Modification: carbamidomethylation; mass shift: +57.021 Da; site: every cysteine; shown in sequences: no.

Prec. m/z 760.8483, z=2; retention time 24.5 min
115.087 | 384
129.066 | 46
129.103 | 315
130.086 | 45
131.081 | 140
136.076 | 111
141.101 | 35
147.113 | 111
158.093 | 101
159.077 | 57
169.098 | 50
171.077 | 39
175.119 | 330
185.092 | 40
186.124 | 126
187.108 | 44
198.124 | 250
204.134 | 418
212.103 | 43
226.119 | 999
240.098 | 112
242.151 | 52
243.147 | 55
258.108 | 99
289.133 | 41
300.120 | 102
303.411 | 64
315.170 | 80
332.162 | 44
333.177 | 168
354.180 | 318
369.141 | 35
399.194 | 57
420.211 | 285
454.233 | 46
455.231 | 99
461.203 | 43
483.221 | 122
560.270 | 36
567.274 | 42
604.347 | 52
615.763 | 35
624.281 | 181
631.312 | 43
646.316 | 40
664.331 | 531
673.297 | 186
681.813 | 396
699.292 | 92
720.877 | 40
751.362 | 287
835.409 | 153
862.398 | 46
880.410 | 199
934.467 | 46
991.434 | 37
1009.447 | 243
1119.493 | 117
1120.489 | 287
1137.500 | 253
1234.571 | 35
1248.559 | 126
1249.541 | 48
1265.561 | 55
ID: SAPQQEESPFSEGK (99%)
Mods: none
Calculated monoisotopic mass: 1519.6791 Da
Error: +2.0 ppm
Intensity explained: 76%
Protein: MAP7 domain containing 1 (MAP7D1, A0ABI7YBN2)
Location: 81-94
Fragment ions: 147.113 is y1 +K | 204.134 is y2 +G | 333.177 is y3 +E | 420.211 is y4 +S | 567.274 is y5 +F | 664.331 is y6 +P | 751.362 is y7 +S | 880.410 is y8 +E | 1009.447 is y9 +E | 1137.500 is y10 +Q | 1265.561 is y11 +Q | 681.813 is y12 2+ +P | 159.077 is b2 +SA | 129.103 is y1-H2O | 130.086 is y1-NH3 | 186.124 is y2-H2O | 187.108 is y2-NH3 | 315.170 is y3-H2O | 646.316 is y6-H2O | 862.398 is y8-H2O | 991.434 is y9-H2O | 1119.493 is y10-H2O | 1120.489 is y10-NH3 | 624.281 is y11-H2O 2+ | 673.297 is y12-NH3 2+ | 131.081 is a2 | 141.101 is int AP-CO | 169.098 is int AP | 185.092 is int SP | 198.124 is int PQ-CO | 226.119 is int PQ | 240.098 is int QE-H2O | 258.108 is int QE | 332.162 is int SPF | 354.180 is int PQQ | 461.203 is int ESPF | 483.221 is int PQQE | 699.292 is int PQQEES

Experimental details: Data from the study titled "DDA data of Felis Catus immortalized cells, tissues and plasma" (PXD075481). Taxonomy: Felis catus. Experimental condition: material: brain tissue; health: healthy. Proteins were cut into peptides with trypsin. The spectra come from Q Exactive HF, and fragmentation was by HCD.